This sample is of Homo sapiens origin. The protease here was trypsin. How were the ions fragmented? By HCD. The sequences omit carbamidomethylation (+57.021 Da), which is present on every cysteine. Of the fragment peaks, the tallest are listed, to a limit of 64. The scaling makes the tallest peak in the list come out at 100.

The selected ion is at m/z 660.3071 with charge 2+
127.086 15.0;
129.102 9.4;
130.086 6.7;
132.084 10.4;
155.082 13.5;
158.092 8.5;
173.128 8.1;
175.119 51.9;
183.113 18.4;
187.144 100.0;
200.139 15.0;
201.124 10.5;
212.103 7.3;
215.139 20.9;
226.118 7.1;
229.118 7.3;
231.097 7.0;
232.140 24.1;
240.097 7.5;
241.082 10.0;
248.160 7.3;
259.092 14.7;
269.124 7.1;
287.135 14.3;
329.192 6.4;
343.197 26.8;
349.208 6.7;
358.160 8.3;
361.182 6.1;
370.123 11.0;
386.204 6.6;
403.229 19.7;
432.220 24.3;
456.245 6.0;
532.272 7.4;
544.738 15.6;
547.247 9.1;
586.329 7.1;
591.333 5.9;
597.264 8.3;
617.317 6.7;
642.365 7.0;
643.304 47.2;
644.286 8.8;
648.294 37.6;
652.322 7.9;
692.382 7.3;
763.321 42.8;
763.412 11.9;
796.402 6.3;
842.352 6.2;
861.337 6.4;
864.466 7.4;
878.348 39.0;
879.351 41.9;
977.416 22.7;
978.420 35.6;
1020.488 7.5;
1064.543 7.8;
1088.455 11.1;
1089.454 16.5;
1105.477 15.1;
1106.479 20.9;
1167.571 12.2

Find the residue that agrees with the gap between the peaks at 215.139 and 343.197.
A residue mass of 128.059, that of glutamine (Q), matches the observed gap of 128.058.

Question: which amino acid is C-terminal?
Arginine, R.

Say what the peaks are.
y1 +R = 175.119, y2 +G = 232.140, y3 +E = 361.182, y4 +A = 432.220, y5 +D = 547.247, y6 +T = 648.294, y7 +N[+0.9840] = 763.321, y8 +D = 878.348, y9 +V = 977.416, y10 +Q = 1105.477, b2 +TI = 215.139, b3 +Q = 343.197, y1-NH3 = 158.092, a2 = 187.144, int. IQVD = 456.245, y8 M+1 = 879.351

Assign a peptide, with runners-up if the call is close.
TIQVDN[+0.9840]TDAEGR
Reliability: 0.99

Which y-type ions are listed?
y1, y2, y3, y4, y5, y6, y7, y8, y9 and y10.

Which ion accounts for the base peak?
m/z 187.144 is labelled a2, which refers to the first 2 residues (TI), charge 1+, minus CO.

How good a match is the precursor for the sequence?
The expected m/z is 660.3073, making the error -0.3 ppm.

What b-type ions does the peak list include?
b2 and b3.